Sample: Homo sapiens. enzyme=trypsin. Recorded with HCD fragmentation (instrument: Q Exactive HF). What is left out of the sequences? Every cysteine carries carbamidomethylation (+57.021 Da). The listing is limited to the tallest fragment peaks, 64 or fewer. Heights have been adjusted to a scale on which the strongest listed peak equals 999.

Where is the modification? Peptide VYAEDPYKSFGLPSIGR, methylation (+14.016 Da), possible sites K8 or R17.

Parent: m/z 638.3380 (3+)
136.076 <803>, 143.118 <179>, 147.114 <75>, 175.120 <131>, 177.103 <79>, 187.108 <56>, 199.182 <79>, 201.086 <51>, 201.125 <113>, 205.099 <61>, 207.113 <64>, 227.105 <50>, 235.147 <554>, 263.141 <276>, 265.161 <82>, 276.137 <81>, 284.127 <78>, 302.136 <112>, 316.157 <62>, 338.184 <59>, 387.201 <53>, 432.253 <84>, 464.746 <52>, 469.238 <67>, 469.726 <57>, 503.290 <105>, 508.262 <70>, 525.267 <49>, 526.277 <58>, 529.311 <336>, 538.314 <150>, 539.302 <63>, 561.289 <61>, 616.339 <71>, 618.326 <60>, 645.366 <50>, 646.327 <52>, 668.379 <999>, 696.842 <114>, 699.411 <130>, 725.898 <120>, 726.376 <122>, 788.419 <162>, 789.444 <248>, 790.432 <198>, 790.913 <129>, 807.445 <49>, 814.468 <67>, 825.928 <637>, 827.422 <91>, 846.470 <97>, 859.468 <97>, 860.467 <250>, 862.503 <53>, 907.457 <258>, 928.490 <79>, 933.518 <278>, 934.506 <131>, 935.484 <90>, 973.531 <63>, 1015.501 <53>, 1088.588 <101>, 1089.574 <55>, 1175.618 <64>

The peptide is VYAEDPYK[+14.0157]SFGLPSIGR, with the modification on K8. y1 at 175.120, y7 at 699.411 and y9 at 933.518 can be explained by K8 but not by R17.

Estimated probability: 0.90
Fragment assignments: 136.076 immonium Y; 175.120 y1; 177.103 internal FG-CO; 201.086 internal AE; 201.125 internal SI; 205.099 internal FG; 235.147 a2; 263.141 b2; 265.161 y5^2; 432.253 y4; 529.311 y5; 538.314 y10^2; 668.379 y12^2; 699.411 y7; 725.898 y13^2; 825.928 y15^2; 846.470 y8; 907.457 y16^2; 933.518 y9